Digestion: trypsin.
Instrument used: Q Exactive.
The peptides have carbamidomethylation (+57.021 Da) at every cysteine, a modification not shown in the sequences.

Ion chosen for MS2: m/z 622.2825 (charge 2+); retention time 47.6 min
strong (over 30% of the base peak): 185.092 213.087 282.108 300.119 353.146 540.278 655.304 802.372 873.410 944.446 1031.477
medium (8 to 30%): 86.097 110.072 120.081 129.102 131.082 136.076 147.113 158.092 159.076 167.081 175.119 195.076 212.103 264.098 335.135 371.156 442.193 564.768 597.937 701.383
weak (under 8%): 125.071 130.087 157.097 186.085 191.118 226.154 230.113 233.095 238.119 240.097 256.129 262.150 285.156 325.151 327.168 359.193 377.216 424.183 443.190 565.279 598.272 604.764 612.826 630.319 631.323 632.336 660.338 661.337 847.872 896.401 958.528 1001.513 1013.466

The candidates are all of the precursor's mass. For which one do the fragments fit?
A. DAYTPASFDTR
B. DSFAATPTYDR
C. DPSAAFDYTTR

Answer: C

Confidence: 0.99
Matched peaks: Imm-F 120.081, int SA-CO 131.082, Imm-Y 136.076, y1-NH3 158.092, int SA 159.076, y1 175.119, a2 185.092, b2-H2O 195.076, int SAA-H2O 212.103, b2 213.087, int SAA 230.113, int PSA-H2O 238.119, int PSA 256.129, b3-H2O 282.108, b3 300.119, int PSAA 327.168, b4-H2O 353.146, b4 371.156, y3 377.216, b5-H2O 424.183, b5 442.193, y4 540.278, y10++ 564.768, y5 655.304, y6 802.372, y7 873.410, y8 944.446, y9-H2O 1013.466, y9 1031.477